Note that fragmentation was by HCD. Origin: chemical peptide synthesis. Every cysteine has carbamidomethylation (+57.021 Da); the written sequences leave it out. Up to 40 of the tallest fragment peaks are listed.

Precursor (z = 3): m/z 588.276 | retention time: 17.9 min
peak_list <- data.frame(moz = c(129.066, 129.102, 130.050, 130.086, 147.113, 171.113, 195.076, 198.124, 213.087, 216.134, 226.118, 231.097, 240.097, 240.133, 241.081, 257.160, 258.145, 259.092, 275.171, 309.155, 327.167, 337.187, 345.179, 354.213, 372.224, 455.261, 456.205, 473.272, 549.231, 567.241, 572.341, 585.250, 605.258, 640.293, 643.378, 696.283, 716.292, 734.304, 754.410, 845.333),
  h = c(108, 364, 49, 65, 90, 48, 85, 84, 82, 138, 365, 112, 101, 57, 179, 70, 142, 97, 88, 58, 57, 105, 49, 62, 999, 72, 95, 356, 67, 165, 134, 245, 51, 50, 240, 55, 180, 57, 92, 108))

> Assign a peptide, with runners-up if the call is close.
EESKEMEEQAVTPQK [high, 99%]

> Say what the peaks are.
y1-H2O (129.10); y1-NH3 (130.09); y1 (147.11); int AV (171.11); int PQ-CO (198.12); int SK (216.13); int PQ (226.12); a2 (231.10); b2-H2O (241.08); y2-H2O (257.16); y2-NH3 (258.15); b2 (259.09); y2 (275.17); int TPQ-H2O (309.16); int TPQ (327.17); int ESK (345.18); y3-H2O (354.21); y3 (372.22); y4-H2O (455.26); b4-H2O (456.21); y4 (473.27); y5 (572.34); b5-H2O (585.25); y6 (643.38); b6-H2O (716.29); b6 (734.30); y7-NH3 (754.41); b7-H2O (845.33)